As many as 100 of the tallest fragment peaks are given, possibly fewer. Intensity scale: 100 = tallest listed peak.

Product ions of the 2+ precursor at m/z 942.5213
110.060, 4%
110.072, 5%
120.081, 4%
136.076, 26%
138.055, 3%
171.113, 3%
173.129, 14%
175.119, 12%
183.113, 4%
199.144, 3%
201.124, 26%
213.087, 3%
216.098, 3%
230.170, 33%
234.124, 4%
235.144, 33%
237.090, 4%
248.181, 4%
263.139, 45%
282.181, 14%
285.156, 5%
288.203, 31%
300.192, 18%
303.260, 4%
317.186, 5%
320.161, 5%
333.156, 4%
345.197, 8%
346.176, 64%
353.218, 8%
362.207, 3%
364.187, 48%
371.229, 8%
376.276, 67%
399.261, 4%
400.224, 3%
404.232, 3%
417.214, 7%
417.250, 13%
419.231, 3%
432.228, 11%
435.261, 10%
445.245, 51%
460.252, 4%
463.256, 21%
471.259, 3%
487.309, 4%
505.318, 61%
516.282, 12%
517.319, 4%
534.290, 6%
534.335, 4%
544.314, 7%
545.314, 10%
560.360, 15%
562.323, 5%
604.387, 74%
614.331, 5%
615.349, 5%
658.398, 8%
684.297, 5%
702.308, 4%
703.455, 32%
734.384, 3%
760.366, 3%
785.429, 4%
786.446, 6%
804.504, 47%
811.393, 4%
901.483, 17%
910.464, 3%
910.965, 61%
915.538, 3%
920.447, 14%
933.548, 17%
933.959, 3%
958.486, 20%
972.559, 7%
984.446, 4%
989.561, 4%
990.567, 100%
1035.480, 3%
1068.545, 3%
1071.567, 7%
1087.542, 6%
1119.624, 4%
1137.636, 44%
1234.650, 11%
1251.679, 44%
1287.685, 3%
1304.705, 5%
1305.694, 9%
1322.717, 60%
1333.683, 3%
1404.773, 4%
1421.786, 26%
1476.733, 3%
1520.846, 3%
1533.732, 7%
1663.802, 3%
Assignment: YVTVVANFGETVVEK(+229.16)
Probability correct: 99%
Modifications: a TMT 6/10/11-plex tag on K15 | Monoisotopic mass: 1883.0243 Da | Error: +2.0 ppm | Explained intensity: 72% | Bond coverage: 13 of 14 | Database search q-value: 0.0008 | Protein match: Complement C3 (C3, P01027) | Residues: 106-120 | Protein's organism: Mus musculus | Neutral mass: 1883.028 Da | Order not fixed by the main ion series: Y1-V2
Explained peaks: 990.567 y7 | 604.387 y3 | 376.276 y1 | 346.176 b3-H2O | 505.318 y2 | 1322.717 y10 | 445.245 b4-H2O | 364.187 b3 | 804.504 y5 | 263.139 b2 | 1137.636 y8 | 1251.679 y9 | 230.170 cleaved tag | 235.144 a2 | 703.455 y4 | 1421.786 y11 | 201.124 internal VT | 136.076 Imm-Y | 463.256 b4 | 300.192 internal VTV | 933.548 y6 | 173.129 internal VT-CO | 282.181 internal VTV-H2O | 1234.650 y9-NH3 | 435.261 a4 | 1305.694 y10-NH3 | 371.229 internal TVVA | 972.559 y7-H2O | 544.314 b5-H2O | 285.156 internal VAN | 1304.705 y10-H2O | 615.349 b6-H2O | 562.323 b5 | 120.081 Imm-F | 399.261 internal VTVV | 183.113 internal VT-H2O | 487.309 y2-H2O | 333.156 internal ANF | 1119.624 y8-H2O | 199.144 internal VV | 915.538 y6-H2O | 171.113 internal VA | 1520.846 y12

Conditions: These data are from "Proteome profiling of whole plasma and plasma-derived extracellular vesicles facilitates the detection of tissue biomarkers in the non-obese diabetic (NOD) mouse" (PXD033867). Material from Mus musculus was analysed. Sample details: strain: NOD; fraction: HiRIEF fraction 02. Proteins were digested with trypsin. Peptides were fragmented with HCD and the spectra were recorded on Q Exactive HF.